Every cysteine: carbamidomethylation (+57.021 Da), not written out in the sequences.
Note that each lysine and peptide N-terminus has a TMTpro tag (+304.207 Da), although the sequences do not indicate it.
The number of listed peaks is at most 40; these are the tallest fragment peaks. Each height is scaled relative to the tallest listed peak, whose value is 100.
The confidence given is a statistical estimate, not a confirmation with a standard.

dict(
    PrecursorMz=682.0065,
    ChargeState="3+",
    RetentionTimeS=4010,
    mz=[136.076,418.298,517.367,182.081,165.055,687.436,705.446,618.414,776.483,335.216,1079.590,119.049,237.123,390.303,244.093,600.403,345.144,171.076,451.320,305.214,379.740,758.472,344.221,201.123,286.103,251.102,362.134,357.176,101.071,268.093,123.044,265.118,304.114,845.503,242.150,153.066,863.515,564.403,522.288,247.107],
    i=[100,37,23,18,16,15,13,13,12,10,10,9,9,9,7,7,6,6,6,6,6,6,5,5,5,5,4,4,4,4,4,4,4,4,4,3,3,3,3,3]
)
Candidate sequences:
#1 IVTSASTDLQDYTYY, probability 0.99
Mods: only the fixed ones | Calculated mass: 2043.0009 Da | Mass error: -1.6 ppm | Backbone bonds with an ion: 9 of 14 | Protein match: AP-2 complex subunit alpha-2 (AP2A2, O94973) | Protein positions: 236-250 | Taxon: Homo sapiens | Observed mass: 2042.998 Da
Ion assignments: imm Q 101.071, imm Y 136.076, y1 182.081, internal VT 201.123, internal YT-CO 237.123, internal LQ 242.150, internal QD 244.093, internal YT-H2O 247.107, internal YT 265.118, internal STD-H2O 286.103, internal STD 304.114, cleaved tag 305.214, y2 345.144, internal DLQ 357.176, a1 390.303, b1 418.298, b2 517.367, b3-H2O 600.403, b3 618.414, b4-H2O 687.436, b4 705.446, b5-H2O 758.472, b5 776.483, b6-H2O 845.503, b6 863.515, b8 1079.590

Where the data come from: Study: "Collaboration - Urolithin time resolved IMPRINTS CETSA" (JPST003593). Sample: Homo sapiens. The sample: strain: HEK293; material: cells; fraction: 8. Proteins were cut into peptides with trypsin. The instrument was Q Exactive, and the fragmentation method was HCD.